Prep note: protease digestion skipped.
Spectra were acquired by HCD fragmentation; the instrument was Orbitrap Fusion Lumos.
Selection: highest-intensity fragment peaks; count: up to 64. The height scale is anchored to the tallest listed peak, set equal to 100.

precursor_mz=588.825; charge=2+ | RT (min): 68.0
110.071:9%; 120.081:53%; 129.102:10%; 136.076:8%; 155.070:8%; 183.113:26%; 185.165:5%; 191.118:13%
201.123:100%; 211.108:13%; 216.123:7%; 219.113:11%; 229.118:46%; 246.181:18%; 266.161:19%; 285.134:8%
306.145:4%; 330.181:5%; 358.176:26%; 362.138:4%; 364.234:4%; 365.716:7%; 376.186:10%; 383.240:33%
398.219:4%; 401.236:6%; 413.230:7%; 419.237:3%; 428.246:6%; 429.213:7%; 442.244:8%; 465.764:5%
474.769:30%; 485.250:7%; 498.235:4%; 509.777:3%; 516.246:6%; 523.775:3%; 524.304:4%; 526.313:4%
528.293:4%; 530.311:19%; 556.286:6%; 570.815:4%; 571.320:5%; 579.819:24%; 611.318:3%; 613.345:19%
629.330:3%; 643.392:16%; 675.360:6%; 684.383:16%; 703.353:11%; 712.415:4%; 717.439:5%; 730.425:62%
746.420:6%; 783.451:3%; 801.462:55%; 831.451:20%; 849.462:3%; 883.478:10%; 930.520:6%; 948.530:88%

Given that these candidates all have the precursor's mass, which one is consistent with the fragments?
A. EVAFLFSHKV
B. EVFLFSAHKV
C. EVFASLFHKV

Select C (EVFASLFHKV). Matched b and y ions by option: 8 for A, 9 for B and 13 for C.

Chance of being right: 0.99
Fragment assignments: 246.181 y2, 383.240 y3, 530.311 y4, 643.392 y5, 730.425 y6, 365.716 y6++, 801.462 y7, 401.236 y7++, 948.530 y8, 474.769 y8++, 524.304 y9++, 229.118 b2, 376.186 b3, 712.415 y6-H2O, 783.451 y7-H2O, 930.520 y8-H2O, 465.764 y8-H2O++, 211.108 b2-H2O, 358.176 b3-H2O, 429.213 b4-H2O, 516.246 b5-H2O, 629.330 b6-H2O, 201.123 a2, 579.819 prec-H2O++, 191.118 internal-FA-CO, 219.113 internal-FA, 266.161 internal-HK, 285.134 internal-FH, 306.145 internal-FAS, 398.219 internal-LFH, 413.230 internal-FHK, 485.250 internal-SLFH, 526.313 internal-LFHK, 110.071 Imm-H, 120.081 Imm-F